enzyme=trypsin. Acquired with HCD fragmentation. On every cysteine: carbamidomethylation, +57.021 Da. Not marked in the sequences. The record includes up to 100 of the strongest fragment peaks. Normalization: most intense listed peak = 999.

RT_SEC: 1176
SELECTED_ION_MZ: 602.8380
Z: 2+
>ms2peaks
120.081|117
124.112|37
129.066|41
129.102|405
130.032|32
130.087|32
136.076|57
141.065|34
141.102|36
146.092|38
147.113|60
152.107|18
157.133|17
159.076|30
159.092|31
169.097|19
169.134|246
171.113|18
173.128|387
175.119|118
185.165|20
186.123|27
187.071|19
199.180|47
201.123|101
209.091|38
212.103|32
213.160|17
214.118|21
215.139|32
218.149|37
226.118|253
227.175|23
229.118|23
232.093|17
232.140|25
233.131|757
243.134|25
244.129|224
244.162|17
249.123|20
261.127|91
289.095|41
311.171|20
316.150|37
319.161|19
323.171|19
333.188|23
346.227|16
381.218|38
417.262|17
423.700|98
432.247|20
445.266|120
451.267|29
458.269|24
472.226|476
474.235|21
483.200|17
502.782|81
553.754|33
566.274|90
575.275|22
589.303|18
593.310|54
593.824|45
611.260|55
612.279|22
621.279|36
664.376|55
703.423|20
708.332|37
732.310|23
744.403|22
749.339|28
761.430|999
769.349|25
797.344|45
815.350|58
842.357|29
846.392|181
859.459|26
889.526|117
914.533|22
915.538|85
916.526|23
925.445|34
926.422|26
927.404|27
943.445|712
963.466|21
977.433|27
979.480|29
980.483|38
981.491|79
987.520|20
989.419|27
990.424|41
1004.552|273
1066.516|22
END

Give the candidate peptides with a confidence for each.
  SIDKPNVYIR - 99%

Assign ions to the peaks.
y1 +R 175.12
y3 +YI 451.27
y5 +NV 664.38
y6 +P 761.43
y6^2+ 381.22
y7 +K 889.53
y7^2+ 445.27
y8 +D 1004.55
y8^2+ 502.78
b2 +SI 201.12
b3 +D 316.15
y6-NH3 744.40
y8-NH3 987.52
a2 173.13
PNV internal 311.17
PNVY internal 474.24
Y immonium 136.08

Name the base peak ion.
That's y6 at m/z 761.430, in other words the last 6 residues (PNVYIR), charge 1+.